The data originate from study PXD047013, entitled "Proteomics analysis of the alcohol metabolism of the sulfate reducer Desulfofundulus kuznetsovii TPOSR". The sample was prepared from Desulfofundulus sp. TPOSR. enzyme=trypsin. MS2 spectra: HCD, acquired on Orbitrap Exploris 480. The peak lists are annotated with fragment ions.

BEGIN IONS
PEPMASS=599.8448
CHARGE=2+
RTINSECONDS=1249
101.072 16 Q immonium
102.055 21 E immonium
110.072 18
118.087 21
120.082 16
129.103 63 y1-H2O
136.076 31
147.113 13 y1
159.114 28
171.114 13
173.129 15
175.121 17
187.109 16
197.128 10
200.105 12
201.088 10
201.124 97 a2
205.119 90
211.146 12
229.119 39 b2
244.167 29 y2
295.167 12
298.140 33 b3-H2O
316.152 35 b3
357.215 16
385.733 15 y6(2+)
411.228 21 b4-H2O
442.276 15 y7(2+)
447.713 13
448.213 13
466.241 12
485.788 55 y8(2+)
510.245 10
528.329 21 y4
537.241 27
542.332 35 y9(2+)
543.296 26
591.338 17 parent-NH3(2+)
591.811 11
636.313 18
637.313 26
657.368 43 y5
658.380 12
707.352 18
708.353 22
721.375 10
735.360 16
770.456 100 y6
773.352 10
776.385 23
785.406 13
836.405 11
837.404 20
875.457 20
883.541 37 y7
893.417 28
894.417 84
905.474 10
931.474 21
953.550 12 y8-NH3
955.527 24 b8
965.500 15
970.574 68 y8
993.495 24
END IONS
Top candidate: DLSIIERQPK
Chance of being right: 99%
Modified residues: none
Molecular formula: C52H91N15O17
Theoretical neutral mass: 1197.6717 Da
Precursor mass error: +2.8 ppm
Backbone bonds with an ion: 8 of 9
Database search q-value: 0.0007
Residues whose order the peaks leave open: R7-Q8